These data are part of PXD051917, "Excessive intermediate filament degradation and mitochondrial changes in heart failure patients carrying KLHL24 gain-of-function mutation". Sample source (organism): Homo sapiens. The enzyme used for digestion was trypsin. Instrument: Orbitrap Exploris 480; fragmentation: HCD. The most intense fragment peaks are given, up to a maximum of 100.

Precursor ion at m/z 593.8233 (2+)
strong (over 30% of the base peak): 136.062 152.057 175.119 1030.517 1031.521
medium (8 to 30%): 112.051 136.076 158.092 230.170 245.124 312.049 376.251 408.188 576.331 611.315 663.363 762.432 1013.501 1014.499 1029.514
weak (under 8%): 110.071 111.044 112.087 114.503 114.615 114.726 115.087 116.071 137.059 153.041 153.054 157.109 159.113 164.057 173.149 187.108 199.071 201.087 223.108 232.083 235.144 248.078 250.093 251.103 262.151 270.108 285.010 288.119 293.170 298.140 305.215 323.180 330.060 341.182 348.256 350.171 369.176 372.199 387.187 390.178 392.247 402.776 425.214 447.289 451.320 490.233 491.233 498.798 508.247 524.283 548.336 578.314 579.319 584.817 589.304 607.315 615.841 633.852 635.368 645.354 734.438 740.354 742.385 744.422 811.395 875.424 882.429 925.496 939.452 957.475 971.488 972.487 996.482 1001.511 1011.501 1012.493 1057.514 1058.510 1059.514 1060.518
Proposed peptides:
  [+304.2071]-AAESVYSR 99%
Theoretical neutral mass: 1185.6314 Da | Error: +0.5 ppm | Backbone bonds with an ion: 7 of 7 | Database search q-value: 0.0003 | Source protein: V-type proton ATPase 116 kDa subunit a 2 (ATP6V0A2, Q9Y487) | Position in protein: 291-298 | Species: Homo sapiens | Stretches of unproven order: none
Fragment assignments: {"y(1)": 175.12, "y(2)": 262.15, "y(3)": 425.21, "y(4)": 524.28, "y(5)": 611.32, "y(6)": 740.35, "y(7)": 811.40, "b(1)": 376.25, "b(2)": 447.29, "b(3)": 576.33, "b(4)": 663.36, "b(5)": 762.43, "b(6)": 925.50, "y(1)-H2O": 157.11, "y(1)-NH3": 158.09, "y(2)-NH3": 245.12, "y(3)-NH3": 408.19, "b(4)-H2O": 645.35, "b(5)-H2O": 744.42, "a(1)": 348.26, "a(3)": 548.34, "a(4)": 635.37, "a(5)": 734.44, "prec-H2O^2": 584.82, "internal AES-H2O": 270.11, "internal AES": 288.12, "internal SVY": 350.17, "internal AESV": 387.19, "imm. R-NH3": 112.09, "imm. Y": 136.08, "tag ion": 305.22}